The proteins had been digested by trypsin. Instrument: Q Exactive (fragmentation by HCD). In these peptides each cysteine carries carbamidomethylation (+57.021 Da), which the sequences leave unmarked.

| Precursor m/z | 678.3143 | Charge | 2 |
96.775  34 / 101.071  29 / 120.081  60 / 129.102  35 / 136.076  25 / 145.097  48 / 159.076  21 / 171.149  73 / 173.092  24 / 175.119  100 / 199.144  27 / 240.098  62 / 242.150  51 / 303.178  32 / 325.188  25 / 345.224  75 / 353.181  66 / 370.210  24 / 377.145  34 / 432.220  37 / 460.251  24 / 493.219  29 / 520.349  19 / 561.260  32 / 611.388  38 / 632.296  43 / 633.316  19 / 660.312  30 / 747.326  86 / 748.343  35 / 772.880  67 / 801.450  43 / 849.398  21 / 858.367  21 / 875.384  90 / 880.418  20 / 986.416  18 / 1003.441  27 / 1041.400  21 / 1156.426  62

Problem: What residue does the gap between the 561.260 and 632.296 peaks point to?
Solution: Gap: 71.036 | Match: alanine (A) | Residue mass: 71.037

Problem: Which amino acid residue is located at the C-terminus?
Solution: Arginine (R)

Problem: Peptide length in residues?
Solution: 11 residues long.

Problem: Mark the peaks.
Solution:
| m/z | ion |
|---|---|
| 175.119 | y1+ |
| 303.178 | y2+ |
| 432.220 | y3+ |
| 561.260 | y4+ |
| 632.296 | y5+ |
| 747.326 | y6+ |
| 875.384 | y7+ |
| 1003.441 | y8+ |
| 240.098 | b2+ |
| 353.181 | b3+ |
| 986.416 | y8-NH3+ |
| 493.219 | y8-H2O++ |
| 325.188 | a3+ |
| 242.150 | int(QL) |
| 370.210 | int(QLQ) |
| 101.071 | imm(Q) |

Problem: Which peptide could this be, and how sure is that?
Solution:
  [Gln->pyro-Glu]-QQLQQDAEEQR (prob. 0.99)

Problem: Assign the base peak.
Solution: m/z 175.119 is y1+: the last residue (R), charge 1+.

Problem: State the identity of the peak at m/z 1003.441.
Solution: m/z 1003.441 is y8+: the last 8 residues (QQDAEEQR), charge 1+.